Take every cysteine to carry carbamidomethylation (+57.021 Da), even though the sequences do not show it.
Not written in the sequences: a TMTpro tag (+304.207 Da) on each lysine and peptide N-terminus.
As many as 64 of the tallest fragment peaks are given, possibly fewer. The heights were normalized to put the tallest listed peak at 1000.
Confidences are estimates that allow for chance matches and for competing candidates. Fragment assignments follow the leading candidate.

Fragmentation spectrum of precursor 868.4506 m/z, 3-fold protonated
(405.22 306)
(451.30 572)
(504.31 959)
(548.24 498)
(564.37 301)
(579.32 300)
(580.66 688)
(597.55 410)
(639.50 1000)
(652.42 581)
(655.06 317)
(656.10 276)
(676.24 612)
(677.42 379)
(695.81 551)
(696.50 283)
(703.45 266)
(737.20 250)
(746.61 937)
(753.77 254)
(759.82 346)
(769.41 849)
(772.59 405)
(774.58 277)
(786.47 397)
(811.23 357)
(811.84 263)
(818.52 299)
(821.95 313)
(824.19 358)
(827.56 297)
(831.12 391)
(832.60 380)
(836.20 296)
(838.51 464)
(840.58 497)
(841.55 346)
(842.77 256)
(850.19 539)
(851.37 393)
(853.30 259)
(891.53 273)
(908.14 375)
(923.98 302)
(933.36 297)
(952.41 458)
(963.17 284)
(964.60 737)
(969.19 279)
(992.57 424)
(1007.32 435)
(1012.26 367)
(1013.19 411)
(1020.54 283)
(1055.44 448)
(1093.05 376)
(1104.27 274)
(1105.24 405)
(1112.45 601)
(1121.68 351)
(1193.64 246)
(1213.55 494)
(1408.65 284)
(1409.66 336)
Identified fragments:
548.24	y4
676.24	y5
952.41	y7
1112.45	y8
1213.55	y9
786.47	b5
1020.54	b7
1121.68	b8
639.50	b10^2
695.81	b11^2
746.61	b12^2
908.14	b14^2
964.60	b15^2
1093.05	b17^2
1408.65	y11-NH3
Leading candidate: ATVPIYATGVLTCYIQEEDR
Assignment confidence: 90%
Other contenders: -
Modified residues: only the fixed ones; Calculated mass: 2602.3273 Da; Precursor error: +1.0 ppm; Explained intensity: 30%; Bonds covered: 11 of 19; Source protein: RAB11-binding protein RELCH (RELCH, Q9P260)

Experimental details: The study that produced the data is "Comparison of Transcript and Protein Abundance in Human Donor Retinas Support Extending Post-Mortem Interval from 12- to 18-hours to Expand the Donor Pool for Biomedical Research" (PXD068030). The sample material stems from Homo sapiens. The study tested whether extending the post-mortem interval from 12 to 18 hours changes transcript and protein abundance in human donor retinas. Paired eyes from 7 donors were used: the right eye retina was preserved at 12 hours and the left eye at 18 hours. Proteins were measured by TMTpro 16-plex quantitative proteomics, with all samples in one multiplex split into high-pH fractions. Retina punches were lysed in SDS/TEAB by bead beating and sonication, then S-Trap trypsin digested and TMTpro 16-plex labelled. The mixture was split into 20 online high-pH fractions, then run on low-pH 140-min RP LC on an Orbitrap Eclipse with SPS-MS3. Recorded for this sample: material: retina (macular punch inferior to fovea); mixed in multiplex: post-mortem interval 12 h and 18 h, 7 donors; fraction: high pH fraction 27% acetonitrile. Peptides were generated by digestion with trypsin. The measurements used Orbitrap Eclipse as the mass spectrometer and CID for fragmentation. Expect fragment mass errors of up to 0.5 m/z.